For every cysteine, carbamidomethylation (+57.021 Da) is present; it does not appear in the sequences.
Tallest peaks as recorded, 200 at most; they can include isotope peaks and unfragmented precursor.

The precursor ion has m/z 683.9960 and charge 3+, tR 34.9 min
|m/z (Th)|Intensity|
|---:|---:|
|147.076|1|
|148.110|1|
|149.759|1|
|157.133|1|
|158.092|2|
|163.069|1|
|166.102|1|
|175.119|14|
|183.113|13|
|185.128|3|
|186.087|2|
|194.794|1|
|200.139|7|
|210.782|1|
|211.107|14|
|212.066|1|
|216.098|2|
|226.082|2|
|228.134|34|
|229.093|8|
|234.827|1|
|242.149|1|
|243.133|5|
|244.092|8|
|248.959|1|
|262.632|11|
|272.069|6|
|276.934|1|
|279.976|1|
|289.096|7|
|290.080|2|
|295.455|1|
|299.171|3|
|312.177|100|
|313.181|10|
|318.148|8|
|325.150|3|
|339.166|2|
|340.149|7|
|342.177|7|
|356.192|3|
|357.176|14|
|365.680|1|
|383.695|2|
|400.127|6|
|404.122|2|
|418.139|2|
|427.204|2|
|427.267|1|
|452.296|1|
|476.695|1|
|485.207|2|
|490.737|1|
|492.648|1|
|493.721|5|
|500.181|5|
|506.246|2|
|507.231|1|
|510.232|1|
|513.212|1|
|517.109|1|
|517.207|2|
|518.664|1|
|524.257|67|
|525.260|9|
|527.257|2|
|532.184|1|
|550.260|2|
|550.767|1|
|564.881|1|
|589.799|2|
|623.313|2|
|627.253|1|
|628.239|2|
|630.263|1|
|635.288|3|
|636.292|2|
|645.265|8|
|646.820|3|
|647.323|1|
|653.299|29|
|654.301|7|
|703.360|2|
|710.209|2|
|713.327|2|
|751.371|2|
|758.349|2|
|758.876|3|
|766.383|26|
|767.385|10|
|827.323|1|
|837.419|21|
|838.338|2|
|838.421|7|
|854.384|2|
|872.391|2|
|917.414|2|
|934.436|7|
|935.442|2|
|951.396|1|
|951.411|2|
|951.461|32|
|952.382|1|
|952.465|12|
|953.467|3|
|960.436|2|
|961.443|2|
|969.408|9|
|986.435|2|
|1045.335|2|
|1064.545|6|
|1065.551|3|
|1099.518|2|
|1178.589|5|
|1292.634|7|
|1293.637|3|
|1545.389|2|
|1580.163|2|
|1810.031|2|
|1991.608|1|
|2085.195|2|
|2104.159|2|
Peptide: LNECQLNNLNALEPDHR (prob. 99%)
Modifications: only the fixed ones; Molecular formula: C84H136N28O30S; Monoisotopic mass: 2048.9698 Da; Mass error: -1.8 ppm; Backbone bonds with an ion: 15 of 16; Neutral mass: 2048.966 Da
Labelled peaks: 312.177 is y(2); 524.257 is y(4); 228.134 is b(2); 951.461 is y(8); 653.299 is y(5); 766.383 is y(6); 837.419 is y(7); 211.107 is b(2)-NH3; 357.176 is b(3); 175.119 is y(1); 952.465 is y(8) iso1; 262.632 is y(4)^2+; 767.385 is y(6) iso1; 313.181 is y(2) iso1; 969.408 is b(8)-NH3; 525.260 is y(4) iso1; 645.265 is b(5); 318.148 is y(5)-H2O^2+; 244.092 is int NE; 229.093 is int NN; 289.096 is int CQ; 200.139 is a(2); 654.301 is y(5) iso1; 934.436 is y(8)-NH3; 838.421 is y(7) iso1; 1292.634 is y(11); 342.177 is int LNN; 340.149 is b(3)-NH3; 1064.545 is y(9); 400.127 is int ECQ-H2O; 272.069 is int EC-H2O; 243.133 is int LE; 500.181 is b(4)-NH3; 1178.589 is y(10); 635.288 is y(5)-H2O; 299.171 is int LNA; 953.467 is y(8) iso2; 185.128 is int AL; 356.192 is int QLN; 758.876 is y(13)-NH3^2+; 646.820 is y(11)^2+; 1065.551 is y(9) iso1; 1293.637 is y(11) iso1; 1099.518 is b(9); 872.391 is b(7); 986.435 is b(8); 517.207 is b(4); 158.092 is y(1)-NH3; 628.239 is b(5)-NH3; 506.246 is y(4)-H2O; 427.204 is y(3); 290.080 is int EC; 226.082 is int NE-H2O; 960.436 is y(16)-NH3^2+; 703.360 is y(12)^2+; 216.098 is int NE-CO; 636.292 is y(5)-H2O iso1; 758.349 is b(6); 339.166 is b(3)-H2O; 935.442 is y(8)-NH3 iso1; 404.122 is int NEC; 854.384 is b(7)-H2O; 383.695 is y(6)^2+; 589.799 is y(10)^2+; 418.139 is int ECQ; 186.087 is int NA; 532.184 is int NECQ; 507.231 is y(4)-NH3; 242.149 is int QL; 157.133 is int AL-CO; 627.253 is b(5)-H2O; 647.323 is y(11)^2+ iso1

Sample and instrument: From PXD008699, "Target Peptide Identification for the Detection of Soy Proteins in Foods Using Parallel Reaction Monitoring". Source organism: Glycine max. Sample conditions: material: seed (soy ingredient); extract: Tris-HCl urea DTT PVPP buffer, tryptic digest. Peptides were generated by digestion with trypsin. The measurements used Q Exactive as the mass spectrometer and HCD for fragmentation.